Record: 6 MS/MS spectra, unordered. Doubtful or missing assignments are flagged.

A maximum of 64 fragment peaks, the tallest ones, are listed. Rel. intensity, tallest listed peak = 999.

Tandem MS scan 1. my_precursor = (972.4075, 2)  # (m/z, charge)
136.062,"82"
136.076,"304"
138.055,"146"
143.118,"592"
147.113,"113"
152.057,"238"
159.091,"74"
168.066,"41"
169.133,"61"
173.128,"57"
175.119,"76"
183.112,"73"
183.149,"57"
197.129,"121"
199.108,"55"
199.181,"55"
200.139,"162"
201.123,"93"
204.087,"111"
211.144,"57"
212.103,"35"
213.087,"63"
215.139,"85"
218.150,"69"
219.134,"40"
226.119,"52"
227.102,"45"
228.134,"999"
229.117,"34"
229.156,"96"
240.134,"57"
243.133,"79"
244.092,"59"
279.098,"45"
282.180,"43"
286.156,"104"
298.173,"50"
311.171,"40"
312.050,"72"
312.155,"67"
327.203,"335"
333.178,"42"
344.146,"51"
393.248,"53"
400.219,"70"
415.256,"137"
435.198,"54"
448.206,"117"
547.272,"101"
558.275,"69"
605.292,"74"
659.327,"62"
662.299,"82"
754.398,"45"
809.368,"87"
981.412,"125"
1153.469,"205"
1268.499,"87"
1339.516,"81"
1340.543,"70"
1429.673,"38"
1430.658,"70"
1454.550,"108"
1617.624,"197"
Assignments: y1 = 147.113 | y2 = 218.150 | y3 = 333.178 | y4 = 448.206 | y5 = 547.272 | y6 = 662.299 | y7 = 809.368 | y9 = 981.412 | y11 = 1153.469 | y12 = 1268.499 | y13 = 1339.516 | y14 = 1454.550 | y15 = 1617.624 | b2 = 228.134 | b3 = 327.203 | b5 = 605.292 | y2-NH3 = 201.123 | a1 = 143.118 | a2 = 200.139 | internal-ADG = 244.092 | internal-YD = 279.098 | immonium Y = 136.076
Peptide matches:
  [Carbamidomethyl]-LGVYDADGDGDFDVDDAK: 75%

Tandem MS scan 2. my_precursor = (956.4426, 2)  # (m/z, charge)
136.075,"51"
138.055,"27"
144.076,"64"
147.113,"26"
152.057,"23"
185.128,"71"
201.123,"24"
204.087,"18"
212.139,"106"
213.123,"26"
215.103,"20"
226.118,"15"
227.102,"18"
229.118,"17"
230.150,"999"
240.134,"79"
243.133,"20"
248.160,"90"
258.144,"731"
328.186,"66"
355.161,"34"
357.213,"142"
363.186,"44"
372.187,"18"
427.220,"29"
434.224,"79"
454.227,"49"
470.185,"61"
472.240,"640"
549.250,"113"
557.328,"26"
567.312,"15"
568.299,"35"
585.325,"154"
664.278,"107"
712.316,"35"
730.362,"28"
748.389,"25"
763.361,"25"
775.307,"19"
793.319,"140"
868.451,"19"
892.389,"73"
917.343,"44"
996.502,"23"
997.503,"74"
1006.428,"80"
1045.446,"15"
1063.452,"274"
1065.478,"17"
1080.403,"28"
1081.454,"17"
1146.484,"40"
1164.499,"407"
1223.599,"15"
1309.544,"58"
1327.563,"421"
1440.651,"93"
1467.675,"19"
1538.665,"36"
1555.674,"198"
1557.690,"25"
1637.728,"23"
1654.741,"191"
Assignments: y1 = 147.113 | y2 = 248.160 | y3 = 363.186 | y4 = 434.224 | y5 = 549.250 | y6 = 664.278 | y7 = 793.319 | y8 = 892.389 | y9 = 1006.428 | y10 = 1063.452 | y11 = 1164.499 | y12 = 1327.563 | y13 = 1440.651 | y14 = 1555.674 | y15 = 1654.741 | b2 = 258.144 | b3 = 357.213 | b4 = 472.240 | b5 = 585.325 | b6 = 748.389 | y7-H2O = 775.307 | y10-H2O = 1045.446 | y11-H2O = 1146.484 | y12-H2O = 1309.544 | y13-NH3 2+ = 712.316 | y15-NH3 = 1637.728 | b2-H2O = 240.134 | b4-H2O = 454.227 | b5-H2O = 567.312 | a2 = 230.150 | a5 = 557.328 | internal-DL-CO = 201.123 | internal-VD = 215.103 | internal-DL = 229.118 | internal-IVD = 328.186 | internal-TGNV = 372.187 | immonium Y = 136.075
Peptide matches:
  [Carbamidomethyl]-SIVDLYTGNVEDDADTK: 65%

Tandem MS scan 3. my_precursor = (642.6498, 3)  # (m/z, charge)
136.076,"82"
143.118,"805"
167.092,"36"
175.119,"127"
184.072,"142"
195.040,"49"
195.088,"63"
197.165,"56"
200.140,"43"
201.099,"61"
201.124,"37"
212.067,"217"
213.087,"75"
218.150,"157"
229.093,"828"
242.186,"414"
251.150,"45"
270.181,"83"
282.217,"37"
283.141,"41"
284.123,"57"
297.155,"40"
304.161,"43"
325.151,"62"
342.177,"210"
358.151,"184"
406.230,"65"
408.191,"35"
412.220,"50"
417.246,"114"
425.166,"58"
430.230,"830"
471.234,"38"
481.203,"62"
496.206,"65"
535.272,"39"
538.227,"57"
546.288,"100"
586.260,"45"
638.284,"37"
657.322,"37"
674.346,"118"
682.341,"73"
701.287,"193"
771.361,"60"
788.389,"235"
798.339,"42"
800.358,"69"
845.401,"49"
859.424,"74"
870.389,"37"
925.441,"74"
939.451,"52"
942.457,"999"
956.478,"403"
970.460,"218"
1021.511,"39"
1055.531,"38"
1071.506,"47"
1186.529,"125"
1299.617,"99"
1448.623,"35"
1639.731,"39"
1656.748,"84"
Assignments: y1 = 175.119 | y2 = 304.161 | y3 = 417.246 | y4 = 546.288 | y5 = 674.346 | y6 = 788.389 | y7 = 859.424 | y8 = 956.478 | y9 = 1071.506 | y10 = 1186.529 | y11 = 1299.617 | y14 = 1656.748 | b2 = 270.181 | b8 = 970.460 | y5-NH3 = 657.322 | y6-NH3 = 771.361 | y8-NH3 = 939.451 | y14-NH3 = 1639.731 | a1 = 143.118 | a2 = 242.186 | internal-PAN = 283.141 | internal-DPA = 284.123 | internal-YGH = 358.151 | internal-YGHL = 471.234 | internal-HLDD = 481.203 | immonium Y = 136.076
Peptide matches:
  [Carbamidomethyl]-IVYGHLDDPANQEIER: 75%

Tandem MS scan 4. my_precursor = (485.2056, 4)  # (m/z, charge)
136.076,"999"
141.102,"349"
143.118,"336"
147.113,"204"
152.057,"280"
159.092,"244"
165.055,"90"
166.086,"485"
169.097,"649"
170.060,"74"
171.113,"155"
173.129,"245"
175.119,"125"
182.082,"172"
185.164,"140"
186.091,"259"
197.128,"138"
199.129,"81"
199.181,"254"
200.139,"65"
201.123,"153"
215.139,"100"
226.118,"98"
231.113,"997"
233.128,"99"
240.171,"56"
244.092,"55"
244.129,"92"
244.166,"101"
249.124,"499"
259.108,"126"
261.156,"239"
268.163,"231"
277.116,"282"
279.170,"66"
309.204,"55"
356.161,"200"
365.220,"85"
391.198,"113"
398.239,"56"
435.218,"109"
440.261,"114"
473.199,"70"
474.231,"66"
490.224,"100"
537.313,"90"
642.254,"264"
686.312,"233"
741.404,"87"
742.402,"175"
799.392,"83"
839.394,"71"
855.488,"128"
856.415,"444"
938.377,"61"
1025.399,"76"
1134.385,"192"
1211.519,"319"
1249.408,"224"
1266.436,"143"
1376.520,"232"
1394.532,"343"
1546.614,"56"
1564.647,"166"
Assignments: y1 = 147.113 | y2 = 261.156 | y4 = 490.224 | y11 = 1394.532 | y13 = 1564.647 | b2 = 277.116 | y2-NH3 = 244.129 | y4-NH3 = 473.199 | y11-H2O = 1376.520 | y13-H2O = 1546.614 | b2-H2O = 259.108 | b3-H2O = 356.161 | a2 = 249.124 | internal-PAVP = 365.220 | immonium Y = 136.076 | immonium W = 159.092
Peptide matches:
  EFPAVPYSAWDFNDNK + a calcium ion in place of two protons (+37.947 Da) (site open): 40%

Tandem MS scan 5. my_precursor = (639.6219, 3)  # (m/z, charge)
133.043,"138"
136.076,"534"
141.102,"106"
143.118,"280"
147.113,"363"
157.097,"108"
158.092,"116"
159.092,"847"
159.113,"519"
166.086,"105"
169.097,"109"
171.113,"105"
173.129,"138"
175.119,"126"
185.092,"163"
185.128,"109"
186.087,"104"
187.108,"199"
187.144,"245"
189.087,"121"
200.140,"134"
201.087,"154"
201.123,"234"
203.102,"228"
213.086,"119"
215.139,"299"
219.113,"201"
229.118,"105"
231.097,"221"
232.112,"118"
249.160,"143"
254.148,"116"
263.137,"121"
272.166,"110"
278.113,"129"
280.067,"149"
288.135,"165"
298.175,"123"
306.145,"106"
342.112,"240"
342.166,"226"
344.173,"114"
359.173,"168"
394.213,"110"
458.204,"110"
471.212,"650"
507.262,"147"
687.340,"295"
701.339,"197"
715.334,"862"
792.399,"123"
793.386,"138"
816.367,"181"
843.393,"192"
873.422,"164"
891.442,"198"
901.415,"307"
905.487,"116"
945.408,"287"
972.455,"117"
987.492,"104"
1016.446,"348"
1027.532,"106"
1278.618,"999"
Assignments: y1 = 147.113 | y4 = 507.262 | y6 = 701.339 | y7 = 816.367 | y8 = 945.408 | y9 = 1016.446 | b3 = 471.212 | b5 = 715.334 | b6 = 901.415 | b7 = 972.455 | y6-H2O 2+ = 342.166 | a5 = 687.340 | a6 = 873.422 | immonium C(cam) = 133.043 | immonium W = 159.092
Peptide matches:
  [Carbamidomethyl]-RPC[Carbamidomethyl]PFWAEDGHC[Carbamidomethyl]SIK: 70%

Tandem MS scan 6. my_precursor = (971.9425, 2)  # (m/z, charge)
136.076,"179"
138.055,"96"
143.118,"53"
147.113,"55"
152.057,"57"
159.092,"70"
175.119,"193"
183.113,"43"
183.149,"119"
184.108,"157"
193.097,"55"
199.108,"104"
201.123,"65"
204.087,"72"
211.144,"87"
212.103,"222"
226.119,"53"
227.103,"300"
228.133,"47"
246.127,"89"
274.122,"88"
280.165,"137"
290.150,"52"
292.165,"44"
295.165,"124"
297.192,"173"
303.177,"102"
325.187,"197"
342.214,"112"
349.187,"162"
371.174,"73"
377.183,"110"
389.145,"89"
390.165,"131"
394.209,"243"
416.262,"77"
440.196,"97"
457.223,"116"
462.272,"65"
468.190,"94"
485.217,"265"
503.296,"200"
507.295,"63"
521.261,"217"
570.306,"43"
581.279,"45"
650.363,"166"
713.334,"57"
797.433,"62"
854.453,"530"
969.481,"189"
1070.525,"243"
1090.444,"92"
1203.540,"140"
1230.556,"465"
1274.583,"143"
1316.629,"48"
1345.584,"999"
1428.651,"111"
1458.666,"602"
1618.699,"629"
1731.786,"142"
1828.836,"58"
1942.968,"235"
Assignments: y1 = 175.119 | y2 = 303.177 | y3 = 416.262 | y4 = 503.296 | y5 = 650.363 | y6 = 797.433 | y7 = 854.453 | y8 = 969.481 | y9 = 1070.525 | y10 = 1230.556 | y11 = 1345.584 | y12 = 1458.666 | y13 = 1618.699 | y14 = 1731.786 | y15 = 1828.836 | b2 = 212.103 | b3 = 325.187 | b4 = 485.217 | b6 = 713.334 | a2 = 184.108 | a3 = 297.192 | a4 = 457.223 | internal-SL-H2O = 183.113 | internal-PL-CO = 183.149 | internal-SL = 201.123 | internal-PL = 211.144 | internal-LC[Carbamidomethyl]-CO = 246.127 | internal-LC[Carbamidomethyl] = 274.122 | internal-PLC[Carbamidomethyl] = 371.174
Peptide matches:
  [Carbamidomethyl]-GPLC[Carbamidomethyl]IDC[Carbamidomethyl]TDGFFSLQR: 75%

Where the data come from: In terms of species, the sample is from Mus musculus. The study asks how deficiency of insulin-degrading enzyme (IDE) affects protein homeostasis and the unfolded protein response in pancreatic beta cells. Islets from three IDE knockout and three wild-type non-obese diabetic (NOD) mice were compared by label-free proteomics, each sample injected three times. Cleavage enzyme: trypsin. MS instrument: timsTOF. Fragment peaks have been charge-reduced to 1+ wherever their charge could be determined.